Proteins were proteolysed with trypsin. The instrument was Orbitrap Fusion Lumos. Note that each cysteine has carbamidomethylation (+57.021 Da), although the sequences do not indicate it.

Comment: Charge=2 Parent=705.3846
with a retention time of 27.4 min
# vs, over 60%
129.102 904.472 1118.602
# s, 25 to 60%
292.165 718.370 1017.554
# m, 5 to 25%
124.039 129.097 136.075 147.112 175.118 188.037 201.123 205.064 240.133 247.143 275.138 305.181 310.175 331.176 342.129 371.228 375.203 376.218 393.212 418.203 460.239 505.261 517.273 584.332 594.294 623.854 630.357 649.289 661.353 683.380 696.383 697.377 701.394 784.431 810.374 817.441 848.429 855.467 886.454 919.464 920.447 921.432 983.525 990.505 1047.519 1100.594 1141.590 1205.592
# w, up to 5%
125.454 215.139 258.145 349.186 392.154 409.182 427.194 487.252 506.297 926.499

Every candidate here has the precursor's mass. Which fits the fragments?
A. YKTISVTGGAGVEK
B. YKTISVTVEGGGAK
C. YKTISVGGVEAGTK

C (YKTISVGGVEAGTK). Tally of matched b and y ions: 10 for A, 10 for B and 15 for C.

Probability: 99%
Peaks accounted for: {"129.102": "y1-H2O", "136.075": "imm Y", "147.112": "y1", "201.123": "internal-IS", "215.139": "internal-TI", "275.138": "b2-NH3", "292.165": "b2", "305.181": "y3", "331.176": "y7++", "375.203": "b3-H2O", "376.218": "y4", "393.212": "b3", "487.252": "y5-H2O", "505.261": "y5", "506.297": "b4", "623.854": "y13++", "661.353": "y7", "696.383": "p-H2O++", "718.370": "y8", "817.441": "y9", "886.454": "y10-H2O", "904.472": "y10", "1017.554": "y11", "1100.594": "y12-H2O", "1118.602": "y12"}
Likely co-fragmented peptide: GM[Oxidation]GTGAAM[Oxidation]AIVNER/2 at m/z 705.33, with y1 175.118, b2 205.064, y3 418.203, y4 517.273, y5 630.357, y6 701.394, y7 848.429, y8 919.464, y9 990.505, y10 1047.519, y12 1205.592